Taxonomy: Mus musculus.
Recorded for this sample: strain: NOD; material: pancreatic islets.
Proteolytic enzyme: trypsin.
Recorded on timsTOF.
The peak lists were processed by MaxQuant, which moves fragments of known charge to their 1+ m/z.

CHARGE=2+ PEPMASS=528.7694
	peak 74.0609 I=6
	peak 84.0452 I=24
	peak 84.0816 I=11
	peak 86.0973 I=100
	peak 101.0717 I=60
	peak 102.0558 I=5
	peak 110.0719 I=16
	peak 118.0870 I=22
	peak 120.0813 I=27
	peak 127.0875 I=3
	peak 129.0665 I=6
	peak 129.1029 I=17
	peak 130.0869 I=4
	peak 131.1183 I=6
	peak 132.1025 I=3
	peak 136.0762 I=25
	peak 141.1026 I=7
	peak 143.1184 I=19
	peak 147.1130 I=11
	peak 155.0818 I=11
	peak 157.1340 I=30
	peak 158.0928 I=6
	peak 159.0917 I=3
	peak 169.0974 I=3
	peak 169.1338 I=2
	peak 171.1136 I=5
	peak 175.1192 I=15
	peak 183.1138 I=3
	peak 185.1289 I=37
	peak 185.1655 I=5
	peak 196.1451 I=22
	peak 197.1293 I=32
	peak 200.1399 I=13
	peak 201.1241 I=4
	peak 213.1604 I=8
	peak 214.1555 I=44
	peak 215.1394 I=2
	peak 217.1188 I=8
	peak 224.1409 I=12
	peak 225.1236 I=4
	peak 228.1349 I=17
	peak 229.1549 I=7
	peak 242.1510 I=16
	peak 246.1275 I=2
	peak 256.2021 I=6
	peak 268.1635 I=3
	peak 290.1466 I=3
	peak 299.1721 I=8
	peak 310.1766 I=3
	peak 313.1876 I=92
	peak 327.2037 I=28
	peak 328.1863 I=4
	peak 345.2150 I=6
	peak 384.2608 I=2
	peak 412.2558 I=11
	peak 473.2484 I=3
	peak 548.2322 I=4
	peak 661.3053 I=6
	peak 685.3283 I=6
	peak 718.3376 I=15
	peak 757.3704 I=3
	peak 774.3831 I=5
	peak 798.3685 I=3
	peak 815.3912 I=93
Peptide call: QLPGLEEDR
Match probability: 0.99
Not ruled out: n/a
Formula: C44H73N13O17 | Calculated mass: 1055.5247 Da | Protein match: Signal recognition particle subunit SRP68 (Srp68, Q8BMA6) | Taxon: Mus musculus | Neutral mass: 1055.524 Da | Order not fixed by the main ion series: Q1-L2, G4-L5
Annotated peaks: 84.05 imm(E-H2O); 86.10 imm(L/I); 101.07 a1; 102.06 imm(E); 158.09 y1-NH3; 175.12 y1; 214.16 a2; 224.14 b2-H2O; 225.12 b2-NH3; 242.15 b2; 268.16 internal LPG; 290.15 y2; 548.23 y4; 718.34 y6; 798.37 y7-NH3; 815.39 y7